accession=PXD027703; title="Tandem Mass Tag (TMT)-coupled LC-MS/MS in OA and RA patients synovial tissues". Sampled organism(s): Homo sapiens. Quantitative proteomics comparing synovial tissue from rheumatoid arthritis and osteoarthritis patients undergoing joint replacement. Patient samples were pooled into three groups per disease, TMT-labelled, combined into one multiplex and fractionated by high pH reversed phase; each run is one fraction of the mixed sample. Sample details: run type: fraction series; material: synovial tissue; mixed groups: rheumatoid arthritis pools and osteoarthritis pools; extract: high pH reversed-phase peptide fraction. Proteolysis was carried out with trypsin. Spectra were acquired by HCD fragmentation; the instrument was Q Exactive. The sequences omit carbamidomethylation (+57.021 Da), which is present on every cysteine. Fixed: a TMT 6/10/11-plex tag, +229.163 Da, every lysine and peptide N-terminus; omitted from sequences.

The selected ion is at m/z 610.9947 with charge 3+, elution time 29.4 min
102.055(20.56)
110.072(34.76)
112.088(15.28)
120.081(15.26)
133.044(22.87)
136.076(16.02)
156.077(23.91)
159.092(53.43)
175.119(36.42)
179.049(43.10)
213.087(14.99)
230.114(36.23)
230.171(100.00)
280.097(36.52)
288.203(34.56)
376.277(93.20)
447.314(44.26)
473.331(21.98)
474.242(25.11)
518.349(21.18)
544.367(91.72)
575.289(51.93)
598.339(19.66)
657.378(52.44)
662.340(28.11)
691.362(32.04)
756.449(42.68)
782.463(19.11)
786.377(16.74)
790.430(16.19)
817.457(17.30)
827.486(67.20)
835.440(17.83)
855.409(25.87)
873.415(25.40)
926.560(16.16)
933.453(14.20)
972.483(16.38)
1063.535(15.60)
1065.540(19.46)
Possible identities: {"EDTPNSVWEPAK": "99%"}
Modifications: only the fixed ones
Chemical formula: C76[13C]8H129N17[15N]2O26
Matched intensity: 43%
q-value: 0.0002
Protein match: Complement C1s subcomponent (C1S, P09871)
Residues: 297-308
Observed mass: 1829.962 Da
Fragment ions: Imm-E (102.06) | Imm-W (159.09) | whole tag (230.17) | y1 (376.28) | y2 (447.31) | b2 (474.24) | y3 (544.37) | b3 (575.29) | b5 (786.38) | b6-H2O (855.41) | b6 (873.42) | b7 (972.48)